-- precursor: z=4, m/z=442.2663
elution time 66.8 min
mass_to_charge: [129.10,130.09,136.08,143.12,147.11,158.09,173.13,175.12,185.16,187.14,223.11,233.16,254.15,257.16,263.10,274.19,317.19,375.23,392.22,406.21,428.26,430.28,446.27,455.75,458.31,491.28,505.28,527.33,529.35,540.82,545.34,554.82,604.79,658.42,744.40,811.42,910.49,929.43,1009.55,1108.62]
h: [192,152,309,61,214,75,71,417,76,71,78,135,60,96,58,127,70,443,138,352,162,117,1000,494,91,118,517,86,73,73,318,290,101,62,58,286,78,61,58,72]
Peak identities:
y1	175.12
y2	274.19
y3	375.23
y4	446.27
y5	545.34
y6	658.42
b7	811.42
b7++	406.21
b8	910.49
b8++	455.75
b9	1009.55
b9++	505.28
b10	1108.62
b10++	554.82
y1-NH3	158.09
y2-NH3	257.16
y4-H2O	428.26
y5-H2O	527.33
a2	223.11
Imm-Y	136.08
Peptide call: YSGLRPHVVVLVATVR, secure
Modifications: none
Elemental formula: C81H136N24O20
Calculated monoisotopic mass: 1765.0363 Da
Backbone bonds with an ion: 9 of 15
Precursor neutral mass: 1765.036 Da

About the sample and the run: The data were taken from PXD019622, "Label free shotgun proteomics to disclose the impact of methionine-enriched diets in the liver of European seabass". The sample under study is from Dicentrarchus labrax. Conditions of this sample: material: liver; time: 85 days of feeding. enzyme=trypsin. The mass spectrometer was Q Exactive.